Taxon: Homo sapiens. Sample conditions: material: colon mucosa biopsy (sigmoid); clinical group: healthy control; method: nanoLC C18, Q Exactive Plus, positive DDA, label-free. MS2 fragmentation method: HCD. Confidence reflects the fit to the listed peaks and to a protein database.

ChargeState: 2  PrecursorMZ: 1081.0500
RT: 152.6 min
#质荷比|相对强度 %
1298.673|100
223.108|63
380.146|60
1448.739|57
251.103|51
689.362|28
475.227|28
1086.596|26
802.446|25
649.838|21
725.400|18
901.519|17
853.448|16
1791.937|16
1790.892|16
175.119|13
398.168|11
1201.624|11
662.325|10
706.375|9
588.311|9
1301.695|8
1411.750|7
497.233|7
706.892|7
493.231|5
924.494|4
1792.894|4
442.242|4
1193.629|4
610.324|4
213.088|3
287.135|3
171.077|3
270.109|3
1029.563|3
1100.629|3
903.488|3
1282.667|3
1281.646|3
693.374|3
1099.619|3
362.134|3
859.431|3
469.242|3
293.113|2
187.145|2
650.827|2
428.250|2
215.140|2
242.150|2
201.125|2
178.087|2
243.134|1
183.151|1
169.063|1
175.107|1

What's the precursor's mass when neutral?
Take the m/z, subtract 1.00728, multiply what remains by 2, and you get 2160.085 Da.

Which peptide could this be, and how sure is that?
{"LEKSYELPDGQVITIGNER": 0.90}

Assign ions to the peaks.
y1+ = 175.119 | y4+ = 475.227 | y5+ = 588.311 | y6+ = 689.362 | y7+ = 802.446 | y8+ = 901.519 | y9+ = 1029.563 | y10+ = 1086.596 | y11+ = 1201.624 | y12+ = 1298.673 | y12++ = 649.838 | y13+ = 1411.750 | y13++ = 706.375 | y16+ = 1790.892 | b2+ = 243.134 | y2-NH3+ = 287.135 | y12-NH3+ = 1281.646 | a2+ = 215.140 | PD internal = 213.088 | SY-CO internal = 223.108 | SY internal = 251.103 | PDG internal = 270.109 | YE internal = 293.113 | SYE-H2O internal = 362.134 | SYE internal = 380.146 | PDGQ internal = 398.168 | SYEL internal = 493.231 | PDGQV internal = 497.233 | PDGQVI internal = 610.324

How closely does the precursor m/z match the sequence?
The theoretical value, m/z 1081.0604, yields a relative error of -9.6 ppm.

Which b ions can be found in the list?
b2.

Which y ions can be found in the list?
y1, y4, y5, y6, y7, y8, y9, y10, y11, y12, y13 and y16.